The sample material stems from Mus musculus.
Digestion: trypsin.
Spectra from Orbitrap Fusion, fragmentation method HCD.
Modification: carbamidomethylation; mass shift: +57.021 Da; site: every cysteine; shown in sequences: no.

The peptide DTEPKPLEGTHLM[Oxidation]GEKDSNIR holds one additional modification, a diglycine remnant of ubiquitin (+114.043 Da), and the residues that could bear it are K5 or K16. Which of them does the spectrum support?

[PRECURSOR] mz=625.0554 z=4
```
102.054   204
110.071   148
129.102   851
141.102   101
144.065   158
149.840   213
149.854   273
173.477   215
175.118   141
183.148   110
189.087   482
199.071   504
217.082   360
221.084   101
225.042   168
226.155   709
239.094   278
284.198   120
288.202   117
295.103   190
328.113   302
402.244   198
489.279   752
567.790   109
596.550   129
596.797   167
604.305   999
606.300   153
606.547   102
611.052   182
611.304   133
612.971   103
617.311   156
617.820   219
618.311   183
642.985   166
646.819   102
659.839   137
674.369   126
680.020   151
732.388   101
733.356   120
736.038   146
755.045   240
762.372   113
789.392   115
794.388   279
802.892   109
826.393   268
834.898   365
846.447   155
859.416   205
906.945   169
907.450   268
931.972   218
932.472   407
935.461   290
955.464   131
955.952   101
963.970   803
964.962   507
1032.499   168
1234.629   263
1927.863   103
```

It is on K16, making the peptide DTEPKPLEGTHLM[Oxidation]GEK[GG]DSNIR. Take y(13)^2 at 794.388, b(15)^2 at 826.393 and y(16)^2 at 963.970: this evidence fits K16 and not K5.

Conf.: confident
Fragment assignments:
imm(E)	102.054
imm(H)	110.071
y(1)	175.118
a(2)	189.087
b(2)-H2O	199.071
b(2)	217.082
int PK	226.155
y(2)	288.202
b(3)-H2O	328.113
y(3)	402.244
y(4)	489.279
y(5)	604.305
y(16)^3	642.985
y(10)^2	646.819
b(12)^2	659.839
b(13)^2	733.356
y(13)^2	794.388
b(15)^2	826.393
y(6)	846.447
y(15)-NH3^2	906.945
y(15)-NH3^2 isotope	907.450
y(16)-CH4SO^2	931.972
y(16)-CH4SO^2 isotope	932.472
y(16)-NH3^2	955.464
y(16)^2	963.970
y(8)	1032.499